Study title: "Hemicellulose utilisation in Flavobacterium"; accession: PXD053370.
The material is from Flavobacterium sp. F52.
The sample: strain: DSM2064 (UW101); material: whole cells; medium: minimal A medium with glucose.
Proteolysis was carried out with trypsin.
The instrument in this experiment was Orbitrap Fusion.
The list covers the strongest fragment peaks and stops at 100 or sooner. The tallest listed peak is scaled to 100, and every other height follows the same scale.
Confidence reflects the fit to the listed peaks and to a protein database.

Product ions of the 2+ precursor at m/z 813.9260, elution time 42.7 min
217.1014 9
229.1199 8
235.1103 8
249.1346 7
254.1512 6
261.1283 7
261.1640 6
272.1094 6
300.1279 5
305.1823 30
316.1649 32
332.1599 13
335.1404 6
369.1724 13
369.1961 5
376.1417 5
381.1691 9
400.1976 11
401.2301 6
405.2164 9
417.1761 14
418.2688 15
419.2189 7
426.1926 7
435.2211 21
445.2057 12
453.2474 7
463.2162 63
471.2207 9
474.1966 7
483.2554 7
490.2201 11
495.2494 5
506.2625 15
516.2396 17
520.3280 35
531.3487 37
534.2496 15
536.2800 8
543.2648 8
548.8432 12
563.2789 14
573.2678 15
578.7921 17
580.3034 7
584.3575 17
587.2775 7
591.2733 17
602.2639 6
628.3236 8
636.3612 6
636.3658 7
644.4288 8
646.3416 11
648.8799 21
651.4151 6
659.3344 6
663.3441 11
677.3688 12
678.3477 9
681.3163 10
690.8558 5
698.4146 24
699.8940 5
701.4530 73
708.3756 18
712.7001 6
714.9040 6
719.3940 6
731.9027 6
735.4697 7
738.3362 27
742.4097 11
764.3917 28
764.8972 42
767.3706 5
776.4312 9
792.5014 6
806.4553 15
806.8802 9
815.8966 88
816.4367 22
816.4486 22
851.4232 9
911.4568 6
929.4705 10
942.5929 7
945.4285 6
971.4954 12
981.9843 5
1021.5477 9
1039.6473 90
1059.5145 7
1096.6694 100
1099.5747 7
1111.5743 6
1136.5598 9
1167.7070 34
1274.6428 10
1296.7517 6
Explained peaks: 681.3163 is y6, 738.3362 is y7 +G, 851.4232 is y8 +L, 1111.5743 is y10 +FL, 1274.6428 is y11 +Y, 764.3917 is y14++ +PGV, 254.1512 is b3 +VPG, 663.3441 is b6 +VYF, 776.4312 is b7 +L, 405.2164 is y3-H2O, 678.3477 is y12-H2O++, 764.8972 is y14++ isotope
Shortlist:
- VPGVYFLLGGSNFEK (confidence 90%)
PTMs: none
Precursor neutral mass: 1625.837 Da